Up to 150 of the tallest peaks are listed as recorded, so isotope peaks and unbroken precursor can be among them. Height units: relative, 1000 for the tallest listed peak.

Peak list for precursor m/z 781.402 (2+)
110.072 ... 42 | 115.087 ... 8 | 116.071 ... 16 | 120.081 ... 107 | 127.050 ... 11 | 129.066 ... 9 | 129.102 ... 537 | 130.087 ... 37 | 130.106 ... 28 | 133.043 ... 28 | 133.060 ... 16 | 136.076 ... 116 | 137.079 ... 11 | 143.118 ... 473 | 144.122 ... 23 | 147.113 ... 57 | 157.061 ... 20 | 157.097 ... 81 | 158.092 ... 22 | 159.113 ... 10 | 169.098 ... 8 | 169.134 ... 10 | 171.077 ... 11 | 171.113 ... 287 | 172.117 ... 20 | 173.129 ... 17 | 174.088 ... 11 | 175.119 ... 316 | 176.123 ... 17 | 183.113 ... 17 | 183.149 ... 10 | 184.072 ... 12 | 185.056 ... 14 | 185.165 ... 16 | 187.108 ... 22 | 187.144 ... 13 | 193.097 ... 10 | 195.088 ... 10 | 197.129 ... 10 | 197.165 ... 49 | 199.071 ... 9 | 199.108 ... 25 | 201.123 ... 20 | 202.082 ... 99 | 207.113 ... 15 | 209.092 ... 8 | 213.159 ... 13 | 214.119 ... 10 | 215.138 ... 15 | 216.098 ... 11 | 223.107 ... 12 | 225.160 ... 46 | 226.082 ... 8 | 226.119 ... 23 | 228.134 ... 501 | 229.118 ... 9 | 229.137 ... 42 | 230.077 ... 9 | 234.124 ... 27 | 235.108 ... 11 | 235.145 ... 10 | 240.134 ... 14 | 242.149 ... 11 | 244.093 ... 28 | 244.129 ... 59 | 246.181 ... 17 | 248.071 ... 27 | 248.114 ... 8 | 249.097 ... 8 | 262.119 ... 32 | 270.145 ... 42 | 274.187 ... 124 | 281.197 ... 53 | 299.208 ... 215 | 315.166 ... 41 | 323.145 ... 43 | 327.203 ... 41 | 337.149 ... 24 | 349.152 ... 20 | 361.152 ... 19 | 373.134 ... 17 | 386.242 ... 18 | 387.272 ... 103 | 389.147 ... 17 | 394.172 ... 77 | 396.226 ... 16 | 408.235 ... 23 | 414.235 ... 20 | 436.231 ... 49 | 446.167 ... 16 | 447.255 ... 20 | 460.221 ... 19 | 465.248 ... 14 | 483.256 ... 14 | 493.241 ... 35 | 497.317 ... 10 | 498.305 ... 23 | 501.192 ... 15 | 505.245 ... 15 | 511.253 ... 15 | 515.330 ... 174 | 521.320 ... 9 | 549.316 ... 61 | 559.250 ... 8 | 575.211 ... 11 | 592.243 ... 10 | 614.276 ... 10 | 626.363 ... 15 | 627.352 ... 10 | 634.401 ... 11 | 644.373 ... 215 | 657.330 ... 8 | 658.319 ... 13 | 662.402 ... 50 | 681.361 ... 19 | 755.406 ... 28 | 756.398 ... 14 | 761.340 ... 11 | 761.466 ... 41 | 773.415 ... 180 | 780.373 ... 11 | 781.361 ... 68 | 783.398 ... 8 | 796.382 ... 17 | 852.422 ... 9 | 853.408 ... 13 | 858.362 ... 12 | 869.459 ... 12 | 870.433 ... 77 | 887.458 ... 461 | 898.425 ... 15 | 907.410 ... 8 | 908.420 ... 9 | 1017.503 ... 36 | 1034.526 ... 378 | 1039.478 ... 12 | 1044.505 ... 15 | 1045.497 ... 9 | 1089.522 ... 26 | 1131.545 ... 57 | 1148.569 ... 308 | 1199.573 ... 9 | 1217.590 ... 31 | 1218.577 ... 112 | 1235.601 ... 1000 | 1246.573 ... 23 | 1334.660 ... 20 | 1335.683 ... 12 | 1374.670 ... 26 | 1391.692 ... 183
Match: GIGVSNFNEEQLVR 99%
Modifications: none | Molecular formula: C67H108N20O23 | Matched intensity: 78% | Cleavages seen: 12 of 13 | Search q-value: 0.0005 | Protein's organism: Spodoptera frugiperda | Observed mass: 1560.789 Da
Fragment annotation: 120.081 [imm F], 129.102 [internal GV-CO], 130.106 [internal GV-CO isotope], 143.118 [a2], 144.122 [a2 isotope], 157.097 [internal GV], 158.092 [y1-NH3], 159.113 [internal VS-CO], 169.098 [internal VS-H2O], 171.113 [b2], 172.117 [b2 isotope], 174.088 [internal SN-CO], 175.119 [y1], 176.123 [y1 isotope], 184.072 [internal SN-H2O], 185.165 [internal LV-CO], 187.108 [internal VS], 202.082 [internal SN], 213.159 [internal LV], 216.098 [internal NE-CO], 226.082 [internal NE-H2O], 226.119 [internal GVS-H2O], 228.134 [b3], 229.137 [b3 isotope], 234.124 [internal NF-CO], 242.149 [internal QL], 244.093 [internal NE], 244.129 [internal GVS], 262.119 [internal NF], 274.187 [y2], 299.208 [a4], 327.203 [b4], 349.152 [internal SNF], 373.134 [internal NEE], 386.242 [a5], 387.272 [y3], 396.226 [b5-H2O], 414.235 [b5], 497.317 [y4-H2O], 498.305 [y4-NH3], 501.192 [internal NEEQ], 511.253 [b6-NH3], 515.330 [y4], 626.363 [y5-H2O], 627.352 [y5-NH3], 644.373 [y5], 657.330 [b7-H2O], 658.319 [b7-NH3], 755.406 [y6-H2O], 773.415 [y6], 870.433 [y7-NH3], 887.458 [y7], 1017.503 [y8-NH3], 1034.526 [y8], 1131.545 [y9-NH3], 1148.569 [y9], 1217.590 [y10-H2O], 1218.577 [y10-NH3], 1235.601 [y10], 1334.660 [y11], 1374.670 [y12-NH3], 1391.692 [y12]

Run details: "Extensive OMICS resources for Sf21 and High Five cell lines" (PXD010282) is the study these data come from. Organisms in this study: Spodoptera frugiperda and Trichoplusia ni. Experimental condition: strain: Sf21; material: cells; extract: tryptic peptides, high pH reversed-phase prefractionated; method: MaxQuant Andromeda peak list, HCD FTMS. Cleavage enzyme: trypsin. Fragments with a clear isotope pattern were recalculated as singly charged ions.